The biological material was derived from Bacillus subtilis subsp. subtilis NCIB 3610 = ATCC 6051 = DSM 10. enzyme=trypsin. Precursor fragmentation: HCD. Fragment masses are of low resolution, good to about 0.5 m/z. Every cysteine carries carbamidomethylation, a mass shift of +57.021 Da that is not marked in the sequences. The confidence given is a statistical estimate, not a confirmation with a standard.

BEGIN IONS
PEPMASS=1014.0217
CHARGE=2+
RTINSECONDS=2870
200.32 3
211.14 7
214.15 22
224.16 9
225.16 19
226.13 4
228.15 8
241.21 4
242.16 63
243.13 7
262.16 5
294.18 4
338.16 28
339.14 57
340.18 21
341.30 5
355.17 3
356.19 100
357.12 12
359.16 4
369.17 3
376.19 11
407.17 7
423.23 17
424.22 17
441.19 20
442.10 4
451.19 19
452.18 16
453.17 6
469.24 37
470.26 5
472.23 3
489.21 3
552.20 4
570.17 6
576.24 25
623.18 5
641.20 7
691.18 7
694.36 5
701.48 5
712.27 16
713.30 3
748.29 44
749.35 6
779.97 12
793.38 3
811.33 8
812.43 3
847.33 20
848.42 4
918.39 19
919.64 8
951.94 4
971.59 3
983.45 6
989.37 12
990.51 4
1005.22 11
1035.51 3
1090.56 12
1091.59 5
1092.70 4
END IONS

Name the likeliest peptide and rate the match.
1) QLNIPLEETAAVGDSLNDK (prob. 0.99)

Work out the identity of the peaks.
214.15,a2
224.16,b2-H2O
225.16,b2-NH3
242.16,b2
262.16,y2
338.16,b3-H2O
339.14,b3-NH3
356.19,b3
357.12,b3 M+1
359.16,y3-NH3
376.19,y3
441.19,a4
451.19,b4-H2O
469.24,b4
470.26,b4 M+1
472.23,y4-NH3
489.21,y4
576.24,y5
691.18,y6
748.29,y7
749.35,y7 M+1
779.97,y15++
847.33,y8
848.42,y8 M+1
918.39,y9
989.37,y10
990.51,y10 M+1
1005.22,prec-H2O++
1090.56,y11

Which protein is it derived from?
Phosphatase YwpJ (ywpJ, P94592), residues 224 to 242.

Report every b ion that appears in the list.
b2, b3 and b4.

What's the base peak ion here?
That peak, m/z 356.19, is b3: the first 3 residues (QLN), charge 1+.

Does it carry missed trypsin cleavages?
The peptide contains none.